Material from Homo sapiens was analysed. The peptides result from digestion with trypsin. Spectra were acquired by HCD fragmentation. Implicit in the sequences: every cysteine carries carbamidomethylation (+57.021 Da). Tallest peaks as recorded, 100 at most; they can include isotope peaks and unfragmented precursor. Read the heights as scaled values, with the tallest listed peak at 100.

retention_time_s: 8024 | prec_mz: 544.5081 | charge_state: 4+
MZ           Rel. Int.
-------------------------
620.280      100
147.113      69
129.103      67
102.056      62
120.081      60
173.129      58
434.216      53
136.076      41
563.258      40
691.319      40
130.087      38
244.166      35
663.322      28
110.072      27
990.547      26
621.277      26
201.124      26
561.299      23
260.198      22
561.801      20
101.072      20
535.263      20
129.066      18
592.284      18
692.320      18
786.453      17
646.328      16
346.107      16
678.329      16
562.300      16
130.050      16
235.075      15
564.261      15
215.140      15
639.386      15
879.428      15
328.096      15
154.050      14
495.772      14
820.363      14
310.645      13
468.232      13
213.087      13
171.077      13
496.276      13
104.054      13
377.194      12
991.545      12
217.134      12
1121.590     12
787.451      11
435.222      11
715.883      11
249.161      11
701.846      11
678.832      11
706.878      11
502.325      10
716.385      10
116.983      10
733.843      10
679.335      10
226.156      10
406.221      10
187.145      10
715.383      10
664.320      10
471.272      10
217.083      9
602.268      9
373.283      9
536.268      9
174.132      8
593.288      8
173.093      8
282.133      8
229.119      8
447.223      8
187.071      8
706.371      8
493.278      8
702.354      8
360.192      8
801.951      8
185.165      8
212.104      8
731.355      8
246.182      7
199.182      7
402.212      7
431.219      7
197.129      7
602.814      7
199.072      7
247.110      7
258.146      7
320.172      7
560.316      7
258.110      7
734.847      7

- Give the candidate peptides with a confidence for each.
  RYGGEGAESM[+15.9949]MGFFHELLK
Confidence: almost certain

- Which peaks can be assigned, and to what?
  101.072 [internal GA-CO], 102.056 [Imm-E], 104.054 [Imm-M], 110.072 [Imm-H], 120.081 [Imm-F], 129.066 [internal GA], 129.103 [y1-H2O+], 130.087 [y1-NH3+], 136.076 [Imm-Y], 147.113 [y1+], 187.071 [internal GE], 187.145 [y3++], 199.072 [internal ES-H2O], 217.083 [internal ES], 235.075 [internal SM[+15.9949]], 258.110 [internal EGA], 260.198 [y2+], 282.133 [b5++], 310.645 [b6++], 320.172 [b2+], 373.283 [y3+], 377.194 [b3+], 406.221 [a4+], 434.216 [b4+], 435.222 [b4+ iso1], 493.278 [internal HELL], 495.772 [y8++], 496.276 [y8++ iso1], 502.325 [y4+], 535.263 [a5+], 536.268 [a5+ iso1], 561.299 [y9++], 561.801 [y9++ iso1], 562.300 [y9++ iso2], 563.258 [b5+], 564.261 [b5+ iso1], 592.284 [a6+], 593.288 [a6+ iso1], 602.268 [b6-H2O+], 620.280 [b6+], 639.386 [y5+], 646.328 [y11-CH4SO++], 663.322 [a7+], 664.320 [a7+ iso1], 678.329 [y11++], 678.832 [y11++ iso1], 679.335 [y11++ iso2], 691.319 [b7+], 692.320 [b7+ iso1], 733.843 [y12-H2O++], 786.453 [y6+], 787.451 [y6+ iso1], 820.363 [b8+], 990.547 [y8+], 991.545 [y8+ iso1], 1121.590 [y9+]

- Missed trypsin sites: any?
  1 left uncut: after R1.

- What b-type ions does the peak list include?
  b2, b3, b4, b5, b6, b7 and b8.